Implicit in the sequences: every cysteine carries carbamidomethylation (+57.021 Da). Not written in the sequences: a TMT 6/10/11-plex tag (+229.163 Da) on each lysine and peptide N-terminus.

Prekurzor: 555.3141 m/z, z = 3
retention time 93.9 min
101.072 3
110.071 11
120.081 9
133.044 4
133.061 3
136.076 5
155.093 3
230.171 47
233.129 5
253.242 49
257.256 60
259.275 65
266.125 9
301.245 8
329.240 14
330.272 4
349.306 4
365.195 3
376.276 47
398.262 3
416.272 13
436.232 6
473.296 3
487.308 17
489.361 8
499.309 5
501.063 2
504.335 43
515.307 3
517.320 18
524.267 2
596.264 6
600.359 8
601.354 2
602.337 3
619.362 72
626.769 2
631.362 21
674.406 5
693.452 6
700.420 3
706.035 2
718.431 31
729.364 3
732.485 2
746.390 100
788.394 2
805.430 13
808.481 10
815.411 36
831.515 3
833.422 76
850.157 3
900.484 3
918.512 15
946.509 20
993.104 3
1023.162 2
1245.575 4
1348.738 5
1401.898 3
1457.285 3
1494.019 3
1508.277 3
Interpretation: VSTNDSLVDQK, probability 99%
Mods: only the fixed ones | Precursor error: +0.6 ppm | Share of listed intensity explained: 65% | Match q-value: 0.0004 | Neutral mass: 1662.920 Da
Identified fragments:
| m/z | ion |
|---|---|
| 101.072 | imm Q |
| 230.171 | whole tag |
| 301.245 | a1 |
| 329.240 | b1 |
| 376.276 | y1 |
| 398.262 | b2-H2O |
| 416.272 | b2 |
| 487.308 | y2-NH3 |
| 499.309 | b3-H2O |
| 504.335 | y2 |
| 517.320 | b3 |
| 601.354 | y3-H2O |
| 602.337 | y3-NH3 |
| 619.362 | y3 |
| 631.362 | b4 |
| 700.420 | y4-H2O |
| 718.431 | y4 |
| 729.364 | b5-NH3 |
| 746.390 | b5 |
| 805.430 | a6 |
| 815.411 | b6-H2O |
| 831.515 | y5 |
| 833.422 | b6 |
| 918.512 | a7 |
| 946.509 | b7 |

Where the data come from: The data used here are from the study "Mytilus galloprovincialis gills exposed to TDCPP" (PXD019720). The sample originates from Mytilus galloprovincialis. Experimental condition: run type: fraction series; material: gills; mixed conditions: control, solvent control (acetone) and TDCPP 10 µg/L at 7 and 28 days; extract: high pH reversed-phase peptide fraction; fraction: fraction 3. The sample was digested using trypsin. The spectra were recorded on LTQ Orbitrap Elite.